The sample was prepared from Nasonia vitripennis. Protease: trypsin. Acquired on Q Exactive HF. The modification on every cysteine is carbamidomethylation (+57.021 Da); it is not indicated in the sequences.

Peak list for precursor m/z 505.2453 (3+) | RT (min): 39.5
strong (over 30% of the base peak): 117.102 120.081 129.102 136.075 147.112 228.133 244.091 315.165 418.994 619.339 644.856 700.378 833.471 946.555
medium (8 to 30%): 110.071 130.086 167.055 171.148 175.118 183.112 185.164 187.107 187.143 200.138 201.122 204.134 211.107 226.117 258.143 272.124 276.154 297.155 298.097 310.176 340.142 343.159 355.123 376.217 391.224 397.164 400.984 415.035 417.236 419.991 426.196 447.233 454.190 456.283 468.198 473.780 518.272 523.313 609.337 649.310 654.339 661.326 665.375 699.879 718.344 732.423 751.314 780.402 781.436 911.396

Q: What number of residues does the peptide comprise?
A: Number of residues: 12.

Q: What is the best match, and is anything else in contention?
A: KEVVM[+15.9949]DFMAHYK
Posterior probability: 0.99
Close rivals: nothing close

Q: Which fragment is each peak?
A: y1+ = 147.112 | y2+ = 310.176 | y3+ = 447.233 | y4+ = 518.272 | y5+ = 649.310 | y7+ = 911.396 | b2+ = 258.143 | b4+ = 456.283 | b6+ = 718.344 | y1-H2O+ = 129.102 | y1-NH3+ = 130.086 | b6-CH4SO+ = 654.339 | MAH internal = 340.142 | Imm-H = 110.071 | Imm-F = 120.081 | Imm-Y = 136.075
Another precursor seems to contribute: VQAGDVITIDKATGK, 3+, precursor 505.95. Ions: y2+ = 204.134 | b2+ = 228.133 | y4+ = 376.217 | y6+ = 619.339 | y7+ = 732.423 | y8+ = 833.471 | y9+ = 946.555